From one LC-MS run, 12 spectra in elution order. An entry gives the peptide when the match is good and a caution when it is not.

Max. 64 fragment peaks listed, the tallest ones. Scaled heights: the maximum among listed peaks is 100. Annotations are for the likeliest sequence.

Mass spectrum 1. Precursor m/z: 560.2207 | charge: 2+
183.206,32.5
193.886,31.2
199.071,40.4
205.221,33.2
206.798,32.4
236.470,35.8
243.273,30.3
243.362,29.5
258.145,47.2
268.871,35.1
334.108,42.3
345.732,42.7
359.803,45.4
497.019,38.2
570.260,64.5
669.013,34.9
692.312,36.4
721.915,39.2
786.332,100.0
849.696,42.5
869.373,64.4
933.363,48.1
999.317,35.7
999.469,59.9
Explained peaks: 570.260 = y4, 786.332 = y6 +SE, 933.363 = y7 +M[Oxidation], 334.108 = b3 +ADM[Oxidation], 258.145 = y2-H2O, 869.373 = y7-CH4SO
Interpretation: ADM[Oxidation]SEYMEK [fairly confident, 90%]
Mods: oxidation on M3
From protein: ATP-dependent Clp protease, ATP-binding subunit ClpC (clpC, Q8KFX9)
Taxon: Chlorobaculum tepidum

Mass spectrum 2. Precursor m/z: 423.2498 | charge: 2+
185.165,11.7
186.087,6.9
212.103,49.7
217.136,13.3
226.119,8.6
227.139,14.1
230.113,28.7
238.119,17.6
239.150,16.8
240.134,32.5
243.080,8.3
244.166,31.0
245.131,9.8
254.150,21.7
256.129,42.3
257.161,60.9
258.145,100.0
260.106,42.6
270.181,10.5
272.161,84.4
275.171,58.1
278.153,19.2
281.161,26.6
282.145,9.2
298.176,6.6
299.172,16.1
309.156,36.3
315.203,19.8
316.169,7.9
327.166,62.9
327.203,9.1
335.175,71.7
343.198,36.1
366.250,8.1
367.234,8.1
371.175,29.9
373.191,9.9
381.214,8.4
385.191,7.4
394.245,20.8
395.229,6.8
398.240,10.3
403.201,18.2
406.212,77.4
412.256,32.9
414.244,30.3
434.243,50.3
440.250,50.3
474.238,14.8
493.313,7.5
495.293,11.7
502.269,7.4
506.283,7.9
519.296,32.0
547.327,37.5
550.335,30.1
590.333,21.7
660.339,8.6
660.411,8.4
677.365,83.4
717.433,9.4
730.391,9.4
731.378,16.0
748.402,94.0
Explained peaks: 278.153 = y2 +MK, 335.175 = y3 +G, 434.243 = y4 +V, 547.327 = y5 +L, 660.411 = y6 +I, 717.433 = y7 +G, 186.087 = b2 +QG, 299.172 = b3 +I, 412.256 = b4 +L, 281.161 = b3-H2O, 282.145 = b3-NH3, 394.245 = b4-H2O, 395.229 = b4-NH3, 493.313 = b5-H2O, 550.335 = b6-H2O, 414.244 = parent-H2O^2, 270.181 = LVG internal
Interpretation: QGILVGMK [confident, 99%]
Mods: none
From protein: 2,3,4,5-tetrahydropyridine-2,6-dicarboxylate N-succinyltransferase (dapD, Q8KAA7)
Taxon: Chlorobaculum tepidum

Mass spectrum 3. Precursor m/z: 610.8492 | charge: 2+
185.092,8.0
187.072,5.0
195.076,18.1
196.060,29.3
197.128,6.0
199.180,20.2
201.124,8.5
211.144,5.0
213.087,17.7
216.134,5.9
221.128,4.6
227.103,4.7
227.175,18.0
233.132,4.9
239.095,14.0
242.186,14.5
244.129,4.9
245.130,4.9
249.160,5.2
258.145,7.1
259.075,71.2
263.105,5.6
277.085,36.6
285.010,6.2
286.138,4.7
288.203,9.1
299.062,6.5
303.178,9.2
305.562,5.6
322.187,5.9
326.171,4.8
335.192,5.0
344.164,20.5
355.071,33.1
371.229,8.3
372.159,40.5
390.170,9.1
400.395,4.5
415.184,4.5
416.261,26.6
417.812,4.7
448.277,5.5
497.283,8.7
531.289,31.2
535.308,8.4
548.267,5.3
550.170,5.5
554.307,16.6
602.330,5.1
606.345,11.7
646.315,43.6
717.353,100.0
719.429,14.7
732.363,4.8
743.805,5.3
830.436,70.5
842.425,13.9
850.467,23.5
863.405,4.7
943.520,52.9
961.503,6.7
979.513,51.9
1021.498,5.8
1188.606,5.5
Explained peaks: 335.192 = y3 +STK, 448.277 = y4 +L, 535.308 = y5 +S, 606.345 = y6 +A, 719.429 = y7 +L, 850.467 = y8 +M, 979.513 = y9 +E, 554.307 = y10^2 +K, 242.186 = b2 +LK, 371.229 = b3 +E, 961.503 = y9-H2O, 602.330 = parent-NH3^2
Interpretation: LKEMLASLSTK [confident, 99%]
Mods: none
From protein: ATP synthase gamma chain (atpG, Q8KAW9)
Taxon: Chlorobaculum tepidum
Probable second peptide in the scan: EM[Oxidation]ILADDIAGR (2+), giving 277.085 = b2, 303.178 = y3, 390.170 = b3, 416.261 = y4, 531.289 = y5, 646.315 = y6, 717.353 = y7, 830.436 = y8, 943.520 = y9

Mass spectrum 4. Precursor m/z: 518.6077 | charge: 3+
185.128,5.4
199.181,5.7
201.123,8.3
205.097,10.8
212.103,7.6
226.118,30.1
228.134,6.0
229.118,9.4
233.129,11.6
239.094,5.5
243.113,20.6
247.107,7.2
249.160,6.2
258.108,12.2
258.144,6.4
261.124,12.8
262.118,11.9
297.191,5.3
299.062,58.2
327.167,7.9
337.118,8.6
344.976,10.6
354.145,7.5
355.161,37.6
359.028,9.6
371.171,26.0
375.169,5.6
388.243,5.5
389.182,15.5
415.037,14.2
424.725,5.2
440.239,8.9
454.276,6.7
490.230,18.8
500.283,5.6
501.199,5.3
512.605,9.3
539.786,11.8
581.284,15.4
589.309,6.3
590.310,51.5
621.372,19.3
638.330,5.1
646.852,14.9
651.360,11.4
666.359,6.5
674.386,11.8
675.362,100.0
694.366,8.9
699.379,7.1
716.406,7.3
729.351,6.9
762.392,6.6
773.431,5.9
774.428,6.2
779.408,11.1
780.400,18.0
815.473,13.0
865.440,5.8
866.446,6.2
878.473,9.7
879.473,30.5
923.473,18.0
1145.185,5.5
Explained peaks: 621.372 = y5, 865.440 = y7 +ED, 539.786 = y9^2 +GR, 590.310 = y10^2 +T, 646.852 = y11^2 +L, 675.362 = y12^2 +G, 205.097 = b2 +GF, 262.118 = b3 +G, 666.359 = y12-H2O^2, 512.605 = parent-H2O^3, 866.446 = y7 iso1
Interpretation: GFGLTGREDGLLYR [fairly confident, 90%]
Mods: none
From protein: DsrN protein (dsrN, Q8KAB5)
Taxon: Chlorobaculum tepidum

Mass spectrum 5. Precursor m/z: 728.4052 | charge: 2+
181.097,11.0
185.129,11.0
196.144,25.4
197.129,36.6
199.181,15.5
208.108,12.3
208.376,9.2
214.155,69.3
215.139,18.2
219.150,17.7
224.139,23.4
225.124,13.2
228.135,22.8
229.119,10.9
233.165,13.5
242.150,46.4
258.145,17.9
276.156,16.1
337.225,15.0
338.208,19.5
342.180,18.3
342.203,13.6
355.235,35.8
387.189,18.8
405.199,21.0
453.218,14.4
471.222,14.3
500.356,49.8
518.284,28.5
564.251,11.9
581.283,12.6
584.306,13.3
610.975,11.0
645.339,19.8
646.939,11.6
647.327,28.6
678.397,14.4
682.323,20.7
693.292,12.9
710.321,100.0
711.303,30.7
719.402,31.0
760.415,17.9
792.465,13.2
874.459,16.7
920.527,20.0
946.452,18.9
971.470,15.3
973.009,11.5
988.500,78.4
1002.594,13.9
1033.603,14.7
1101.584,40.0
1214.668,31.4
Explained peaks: 276.156 = y2 +EK, 405.199 = y3 +E, 518.284 = y4 +I, 647.327 = y5 +E, 760.415 = y6 +L, 874.459 = y7 +N, 988.500 = y8 +N, 1101.584 = y9 +I, 1214.668 = y10 +L, 242.150 = b2 +QL, 355.235 = b3 +L, 258.145 = y2-H2O, 387.189 = y3-H2O, 971.470 = y8-NH3, 224.139 = b2-H2O, 225.124 = b2-NH3, 337.225 = b3-H2O, 338.208 = b3-NH3, 678.397 = b6-H2O, 792.465 = b7-NH3, 920.527 = b8-H2O, 1033.603 = b9-H2O, 214.155 = a2, 719.402 = parent-H2O^2, 228.135 = IN internal, 342.180 = INN internal, 471.222 = NNLE internal
Interpretation: QLLINNLEIEEK [confident, 99%]
Mods: none
From protein: Polyphosphate kinase 1 (ppk1, P58991)
Taxon: Chlorobaculum tepidum

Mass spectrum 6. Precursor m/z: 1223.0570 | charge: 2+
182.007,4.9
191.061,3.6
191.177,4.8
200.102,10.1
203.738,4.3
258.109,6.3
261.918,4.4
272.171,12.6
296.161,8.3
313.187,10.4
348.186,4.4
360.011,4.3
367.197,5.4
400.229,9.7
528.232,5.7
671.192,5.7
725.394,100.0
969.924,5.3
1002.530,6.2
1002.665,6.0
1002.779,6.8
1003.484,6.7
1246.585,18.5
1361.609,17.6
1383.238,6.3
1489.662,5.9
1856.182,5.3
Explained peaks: 272.171 = y2 +PR, 400.229 = y3 +Q, 725.394 = y6 +PEV, 1003.484 = y8 +YD, 1246.585 = y10 +GW, 1361.609 = y11 +D, 1489.662 = y12 +Q, 200.102 = b2 +QA, 313.187 = b3 +I, 296.161 = b3-NH3, 367.197 = b4-NH3, 258.109 = AAD internal
Interpretation: QAIAADAEWQDGWYDPEVQPR [fairly confident, 90%]
Mods: none
From protein: Homoserine O-acetyltransferase (metXA, Q8KES7)
Taxon: Chlorobaculum tepidum

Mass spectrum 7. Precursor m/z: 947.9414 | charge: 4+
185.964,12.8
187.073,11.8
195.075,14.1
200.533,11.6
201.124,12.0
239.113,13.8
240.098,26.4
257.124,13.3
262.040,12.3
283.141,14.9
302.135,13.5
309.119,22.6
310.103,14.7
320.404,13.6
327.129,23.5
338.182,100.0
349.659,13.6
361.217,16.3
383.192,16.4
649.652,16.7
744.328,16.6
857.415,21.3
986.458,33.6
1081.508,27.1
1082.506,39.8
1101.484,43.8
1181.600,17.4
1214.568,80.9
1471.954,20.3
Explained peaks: 338.182 = y2 +YR, 744.328 = y5 +QYD, 857.415 = y6 +L, 986.458 = y7 +E, 1101.484 = y8 +D, 1214.568 = y9 +I, 257.124 = b2 +QQ, 239.113 = b2-H2O, 240.098 = b2-NH3, 327.129 = b3-NH3, 201.124 = SL internal
Interpretation: QQSAGSYSEM[Oxidation]TQYREEIASLNGKIDELQYDYR [tentative, 60%]

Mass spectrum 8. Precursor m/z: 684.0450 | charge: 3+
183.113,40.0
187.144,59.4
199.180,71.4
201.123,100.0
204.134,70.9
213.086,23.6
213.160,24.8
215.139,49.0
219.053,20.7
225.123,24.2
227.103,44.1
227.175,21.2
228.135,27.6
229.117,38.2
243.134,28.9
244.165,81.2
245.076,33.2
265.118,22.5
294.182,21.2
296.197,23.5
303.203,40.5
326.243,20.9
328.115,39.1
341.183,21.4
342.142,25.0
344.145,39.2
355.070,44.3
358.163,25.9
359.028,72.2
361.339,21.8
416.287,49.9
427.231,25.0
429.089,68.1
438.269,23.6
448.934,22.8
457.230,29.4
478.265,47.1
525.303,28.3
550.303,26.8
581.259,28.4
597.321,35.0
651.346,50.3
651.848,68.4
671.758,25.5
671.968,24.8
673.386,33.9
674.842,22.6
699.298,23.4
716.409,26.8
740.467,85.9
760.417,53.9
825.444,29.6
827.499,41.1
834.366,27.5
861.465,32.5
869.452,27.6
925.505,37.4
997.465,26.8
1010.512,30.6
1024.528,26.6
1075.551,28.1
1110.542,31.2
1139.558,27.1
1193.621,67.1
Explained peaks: 204.134 = y2 +GK, 303.203 = y3 +V, 416.287 = y4 +L, 740.467 = y8, 1193.621 = y12, 597.321 = y12^2, 825.444 = y16^2, 925.505 = y18^2 +LS, 201.123 = b2 +VT, 183.113 = b2-H2O, 296.197 = b3-H2O, 228.135 = GAV internal, 438.269 = PGAVL internal
Interpretation: VTLSETLLHSNDPGAVLVGK [fairly confident, 90%]
Mods: none
From protein: LipD protein, putative (CT2049, Q8KAV2)
Taxon: Chlorobaculum tepidum

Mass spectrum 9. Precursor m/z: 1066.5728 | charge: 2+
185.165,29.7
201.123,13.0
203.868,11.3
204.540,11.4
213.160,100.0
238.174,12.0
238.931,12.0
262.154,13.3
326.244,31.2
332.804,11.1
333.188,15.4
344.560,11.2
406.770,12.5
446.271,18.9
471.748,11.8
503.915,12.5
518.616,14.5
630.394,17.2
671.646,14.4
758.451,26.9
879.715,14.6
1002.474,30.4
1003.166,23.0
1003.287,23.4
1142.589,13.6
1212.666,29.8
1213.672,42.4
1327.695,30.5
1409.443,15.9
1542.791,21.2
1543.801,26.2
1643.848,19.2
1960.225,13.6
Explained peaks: 262.154 = y2 +SR, 333.188 = y3 +A, 446.271 = y4 +L, 630.394 = y6 +AL, 758.451 = y8 +GA, 213.160 = b2 +VL, 326.244 = b3 +L, 1212.666 = y14-CH4SO, 1327.695 = y15-CH4SO, 1542.791 = y18-CH4SO, 185.165 = a2, 1213.672 = y14-CH4SO iso1, 1543.801 = y18-CH4SO iso1
Interpretation: VLLVTGSADGGGSM[Oxidation]LGAALLASR [fairly confident, 90%]
Mods: oxidation on M14
From protein: Bifunctional NAD(P)H-hydrate repair enzyme (nnrE, Q8KD16)
Taxon: Chlorobaculum tepidum

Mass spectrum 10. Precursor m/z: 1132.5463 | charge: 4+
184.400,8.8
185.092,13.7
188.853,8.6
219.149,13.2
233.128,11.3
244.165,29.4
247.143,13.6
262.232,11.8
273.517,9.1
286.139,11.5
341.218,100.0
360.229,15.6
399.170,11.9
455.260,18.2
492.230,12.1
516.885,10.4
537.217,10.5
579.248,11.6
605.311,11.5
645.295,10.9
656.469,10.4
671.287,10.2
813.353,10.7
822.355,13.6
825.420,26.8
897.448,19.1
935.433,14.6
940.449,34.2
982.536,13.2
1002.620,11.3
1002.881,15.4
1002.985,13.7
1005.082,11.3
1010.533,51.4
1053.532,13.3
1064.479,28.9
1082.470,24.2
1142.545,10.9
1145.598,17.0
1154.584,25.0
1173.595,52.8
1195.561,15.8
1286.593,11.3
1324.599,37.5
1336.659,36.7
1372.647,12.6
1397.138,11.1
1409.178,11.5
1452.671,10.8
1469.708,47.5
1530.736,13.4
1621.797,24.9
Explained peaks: 244.165 = y2 +PK, 341.218 = y3 +P, 455.260 = y4 +N, 825.420 = y7 +NQQ, 940.449 = y8 +D, 1053.532 = y9 +I, 1154.584 = y10 +T, 1372.647 = y12 +SM, 1469.708 = y13 +P, 1397.138 = y24^2, 247.143 = b2 +FV, 360.229 = b3 +L, 897.448 = b8, 1010.533 = b9 +I, 1173.595 = b10 +Y, 1336.659 = b11 +Y, 1621.797 = b14 +IDG, 1452.671 = y13-NH3, 219.149 = a2, 982.536 = a9, 1145.598 = a10, 185.092 = PS internal, 286.139 = DGI internal, 579.248 = PSHQE internal, 645.295 = PSMTID internal
Interpretation: FVLLHDDGIYYIDGLPYPSHQEGWLEPSMTIDNQQNPPK [fairly confident, 90%]
Mods: none
From protein: CRISPR-associated protein, CT1972 family (CT1972, Q8KB26)
Taxon: Chlorobaculum tepidum

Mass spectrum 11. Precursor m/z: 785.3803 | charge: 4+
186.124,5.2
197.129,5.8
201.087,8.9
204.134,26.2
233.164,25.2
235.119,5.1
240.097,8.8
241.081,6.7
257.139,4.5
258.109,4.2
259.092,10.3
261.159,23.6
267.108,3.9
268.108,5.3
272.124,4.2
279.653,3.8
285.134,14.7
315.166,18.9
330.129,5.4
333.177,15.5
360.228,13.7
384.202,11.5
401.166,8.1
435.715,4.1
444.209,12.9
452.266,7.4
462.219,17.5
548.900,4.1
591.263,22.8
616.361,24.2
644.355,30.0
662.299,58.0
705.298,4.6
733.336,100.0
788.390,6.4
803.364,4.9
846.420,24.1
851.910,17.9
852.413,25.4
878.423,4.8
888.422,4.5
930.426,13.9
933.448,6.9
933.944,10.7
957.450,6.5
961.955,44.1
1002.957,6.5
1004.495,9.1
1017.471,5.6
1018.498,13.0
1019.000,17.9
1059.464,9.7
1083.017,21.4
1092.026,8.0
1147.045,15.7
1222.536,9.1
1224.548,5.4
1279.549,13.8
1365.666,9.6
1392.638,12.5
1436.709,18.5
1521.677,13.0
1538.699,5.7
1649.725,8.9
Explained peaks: 204.134 = y2 +GK, 333.177 = y3 +E, 462.219 = y4 +E, 591.263 = y5 +E, 662.299 = y6 +A, 733.336 = y7 +A, 846.420 = y8 +I, 261.159 = b2 +FL, 360.228 = b3 +V, 644.355 = b5 +FH, 1365.666 = b11, 1436.709 = b12 +A, 851.910 = b14^2 +HE, 933.448 = b15^2 +Y, 961.955 = b16^2 +G, 1018.498 = b17^2 +L, 1083.017 = b18^2 +E, 1147.045 = b19^2 +Q, 186.124 = y2-H2O, 315.166 = y3-H2O, 444.209 = y4-H2O, 957.450 = y9-NH3, 233.164 = a2, 616.361 = a5, 201.087 = AE internal, 235.119 = HP internal, 240.097 = EQ-H2O internal, 241.081 = EE-H2O internal, 257.139 = FH-CO internal, 258.109 = EQ internal, 259.092 = EE internal, 267.108 = HE internal, 272.124 = AAE internal, 285.134 = FH internal, 330.129 = AEE internal, 384.202 = VFH internal, 401.166 = AAEE internal, 852.413 = b14^2 iso1, 933.944 = b15^2 iso1, 1019.000 = b17^2 iso1
Interpretation: FLVFHPAWGYFAHEYGLEQIAAEEEGK [confident, 99%]
Mods: none
From protein: Adhesion protein, putative (CT2106, Q8KAQ0)
Taxon: Chlorobaculum tepidum

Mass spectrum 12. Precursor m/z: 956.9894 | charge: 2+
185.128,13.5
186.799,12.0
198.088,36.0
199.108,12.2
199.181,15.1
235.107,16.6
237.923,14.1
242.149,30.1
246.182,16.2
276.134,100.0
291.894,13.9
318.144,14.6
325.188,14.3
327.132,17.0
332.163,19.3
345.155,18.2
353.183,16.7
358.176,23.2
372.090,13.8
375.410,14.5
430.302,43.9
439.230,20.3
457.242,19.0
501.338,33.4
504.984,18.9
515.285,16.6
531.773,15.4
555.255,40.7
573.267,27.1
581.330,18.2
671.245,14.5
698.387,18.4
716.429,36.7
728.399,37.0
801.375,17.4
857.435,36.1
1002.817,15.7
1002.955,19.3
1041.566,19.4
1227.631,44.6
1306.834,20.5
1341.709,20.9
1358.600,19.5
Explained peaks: 246.182 = y2 +VK, 581.330 = y5 +TAY, 728.399 = y6 +F, 857.435 = y7 +E, 1041.566 = y9 +AL, 1227.631 = y11 +DA, 358.176 = b3 +[Gln->pyro-Glu]-QVF, 573.267 = b5 +QS, 801.375 = b7 +LD, 555.255 = b5-H2O
Interpretation: [Gln->pyro-Glu]-QVFQSLDAALEFTAYVK [confident, 99%]
Mods: cyclisation to pyroglutamate on the N-terminus
From protein: Probable nicotinate-nucleotide pyrophosphorylase [carboxylating] (nadC, Q8KB55)
Taxon: Chlorobaculum tepidum

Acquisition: The biological source of the sample is Chlorobaculum tepidum TLS. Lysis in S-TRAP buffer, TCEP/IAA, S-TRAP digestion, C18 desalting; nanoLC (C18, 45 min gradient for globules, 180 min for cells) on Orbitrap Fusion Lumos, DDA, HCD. The proteins were cleaved with trypsin. Frag. method: HCD.